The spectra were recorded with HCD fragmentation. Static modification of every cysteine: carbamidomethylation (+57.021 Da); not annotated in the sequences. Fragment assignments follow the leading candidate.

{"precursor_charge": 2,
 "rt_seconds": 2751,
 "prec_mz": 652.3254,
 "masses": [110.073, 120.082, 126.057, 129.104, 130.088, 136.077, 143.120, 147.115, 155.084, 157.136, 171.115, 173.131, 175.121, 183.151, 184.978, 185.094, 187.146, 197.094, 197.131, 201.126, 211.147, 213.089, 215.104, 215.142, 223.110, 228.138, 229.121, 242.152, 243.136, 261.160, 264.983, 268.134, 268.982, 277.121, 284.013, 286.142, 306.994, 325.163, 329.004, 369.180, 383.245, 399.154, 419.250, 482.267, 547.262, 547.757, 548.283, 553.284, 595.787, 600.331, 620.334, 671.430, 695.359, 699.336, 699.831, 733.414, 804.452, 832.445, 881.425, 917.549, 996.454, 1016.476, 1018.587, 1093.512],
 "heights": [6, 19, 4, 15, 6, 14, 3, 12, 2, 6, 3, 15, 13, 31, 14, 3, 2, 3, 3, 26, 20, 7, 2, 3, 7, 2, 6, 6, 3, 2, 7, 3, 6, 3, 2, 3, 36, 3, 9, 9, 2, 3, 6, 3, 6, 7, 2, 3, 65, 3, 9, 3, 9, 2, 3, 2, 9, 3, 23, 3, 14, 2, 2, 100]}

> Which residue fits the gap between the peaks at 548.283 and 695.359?
Gap: 147.076 | Match: phenylalanine (F) | Residue mass: 147.068

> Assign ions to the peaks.
175.12 y1
419.25 y3
548.28 y4
695.36 y5
881.43 y7
996.45 y8
1093.51 y9
547.26 y9^2
595.79 y10^2
211.15 b2
183.15 a2
185.09 internal-PD-CO
213.09 internal-PD
215.14 internal-EL-CO
243.14 internal-EL
277.12 internal-EF
399.15 internal-PDGE
120.08 imm(F)

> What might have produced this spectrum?
IPPDGEFELMR, confident, 99%